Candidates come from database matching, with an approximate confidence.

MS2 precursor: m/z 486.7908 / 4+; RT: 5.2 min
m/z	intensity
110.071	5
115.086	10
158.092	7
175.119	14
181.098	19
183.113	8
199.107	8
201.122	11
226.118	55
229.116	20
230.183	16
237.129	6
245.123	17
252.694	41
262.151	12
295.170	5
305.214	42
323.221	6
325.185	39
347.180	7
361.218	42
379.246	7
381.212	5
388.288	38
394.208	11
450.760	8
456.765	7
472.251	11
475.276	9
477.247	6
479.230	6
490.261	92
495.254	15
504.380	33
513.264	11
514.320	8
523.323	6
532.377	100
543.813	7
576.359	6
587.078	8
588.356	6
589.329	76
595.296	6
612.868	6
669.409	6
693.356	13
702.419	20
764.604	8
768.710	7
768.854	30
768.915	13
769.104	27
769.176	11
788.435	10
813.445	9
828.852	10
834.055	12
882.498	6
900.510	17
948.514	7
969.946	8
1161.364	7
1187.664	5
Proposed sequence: K(tmtpro)VPQVSTPTLVEVSR (confidence 75%); or (tmtpro)-KVPQVSTPTLVEVSR (confidence 25%)
Positional isomers that this scan does not fully resolve.
Neutral mass: 1943.134 Da
Peaks accounted for, taking the likeliest candidate: 532.38 (b2), 490.26 (y4), 589.33 (y5), 226.12 (internal PQ), 305.21 (tag ion), 361.22 (y3), 325.19 (internal VPQ), 504.38 (a2), 702.42 (y6), 229.12 (internal VE), 181.10 (internal TP-H2O), 245.12 (y2-NH3), 900.51 (y8), 175.12 (y1), 262.15 (y2), 472.25 (y4-H2O), 201.12 (internal VE-CO), 513.26 (internal PQVST), 199.11 (internal TP), 450.76 (y8(2+)), 158.09 (y1-NH3), 379.25 (b4(2+)), 669.41 (b10-H2O(2+)), 612.87 (b9-H2O(2+)), 882.50 (y8-H2O), 1187.66 (y11), 295.17 (y5(2+))

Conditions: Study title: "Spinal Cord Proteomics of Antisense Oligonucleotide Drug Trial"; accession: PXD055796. Source species: Homo sapiens. Sample conditions: run type: fraction series; material: spinal cord tissue; extract: high-pH reversed-phase peptide fraction; fraction: 87. The digest was prepared with trypsin. The spectra come from Orbitrap Astral, and fragmentation was by HCD.